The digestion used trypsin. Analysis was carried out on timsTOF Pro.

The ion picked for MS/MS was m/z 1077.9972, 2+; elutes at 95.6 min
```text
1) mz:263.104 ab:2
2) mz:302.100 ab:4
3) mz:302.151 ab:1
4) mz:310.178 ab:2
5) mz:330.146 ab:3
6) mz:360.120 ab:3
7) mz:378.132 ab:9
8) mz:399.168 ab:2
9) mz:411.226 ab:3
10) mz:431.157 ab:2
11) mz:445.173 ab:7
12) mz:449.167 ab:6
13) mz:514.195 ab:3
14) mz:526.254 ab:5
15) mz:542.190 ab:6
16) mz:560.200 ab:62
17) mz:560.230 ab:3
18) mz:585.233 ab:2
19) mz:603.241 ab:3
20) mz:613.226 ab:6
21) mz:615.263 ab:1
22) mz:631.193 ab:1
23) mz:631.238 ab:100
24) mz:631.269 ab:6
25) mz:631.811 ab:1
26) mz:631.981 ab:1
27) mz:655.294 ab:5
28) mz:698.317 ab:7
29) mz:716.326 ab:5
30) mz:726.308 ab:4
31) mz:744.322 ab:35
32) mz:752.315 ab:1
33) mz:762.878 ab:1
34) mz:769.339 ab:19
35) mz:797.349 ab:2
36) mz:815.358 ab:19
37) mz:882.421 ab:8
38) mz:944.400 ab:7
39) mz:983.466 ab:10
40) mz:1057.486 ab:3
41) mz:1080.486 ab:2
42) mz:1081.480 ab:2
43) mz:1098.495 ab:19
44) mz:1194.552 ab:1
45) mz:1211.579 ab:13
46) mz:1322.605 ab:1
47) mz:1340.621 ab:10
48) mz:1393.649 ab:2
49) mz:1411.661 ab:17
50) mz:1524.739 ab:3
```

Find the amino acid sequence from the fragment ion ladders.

Given a precursor m/z of 1077.9972 and a charge of 2+, the neutral mass equals 2153.980 Da.

y ladder from the C-terminus, baseline water + proton = 19.018:
y2 310.178: +291.160 = tentatively K + Y, order unknown
y3 411.226: +101.048 = T
y4 526.254: +115.028 = D
y5 655.294: +129.040 = E
y6 769.339: +114.045 = N
y7 882.421: +113.082 = L/I
y8 983.466: +101.045 = T
y9 1098.495: +115.029 = D
y10 1211.579: +113.084 = L/I
y11 1340.621: +129.042 = E
y12 1411.661: +71.040 = A
y13 1524.739: +113.078 = L/I
The gap from the last y ion to the whole peptide (MH+) is 630.25, which corresponds to an open gap

b ladder (N-terminus first), start = proton (1.007):
b? 330.146: +329.139 = an open gap
b? 445.173: +115.027 = D
b? 560.200: +115.027 = D
b? 631.238: +71.038 = A
b? 744.322: +113.084 = L/I
b? 815.358: +71.036 = A
b? 944.400: +129.042 = E
b? 1057.486: +113.086 = L/I

Result: [329.139]DDALAELDTLNEDT[291.160], incomplete where a mass is shown. L is written for L/I.

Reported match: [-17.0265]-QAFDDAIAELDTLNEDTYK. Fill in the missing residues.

329.139 Da is [-17.0265]-QAF, whose residues add up to 329.138.
291.160 Da is YK, whose residues add up to 291.158.
Peptide mass: 2153.964 Da (calculated).

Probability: 0.99
Peak assignments: 631.24 is b6, 560.20 is b5, 744.32 is b7, 1098.50 is y9, 769.34 is y6, 815.36 is b8, 1411.66 is y12, 1211.58 is y10, 983.47 is y8, 1340.62 is y11, 378.13 is internal-FDD, 882.42 is y7, 445.17 is b4, 944.40 is b9, 542.19 is b5-H2O, 449.17 is internal-AFDD, 613.23 is b6-H2O, 526.25 is y4, 655.29 is y5, 716.33 is a7, 726.31 is b7-H2O, 302.10 is internal-DDA, 1524.74 is y13, 603.24 is a6, 330.15 is b3, 411.23 is y3, 1057.49 is b10, 1081.48 is y9-NH3, 1393.65 is y12-H2O, 1080.49 is y9-H2O, 797.35 is b8-H2O, 310.18 is y2, 263.10 is internal-FD, 752.32 is y6-NH3, 1322.61 is y11-H2O, 762.88 is y13++, 1194.55 is y10-NH3, 302.15 is a3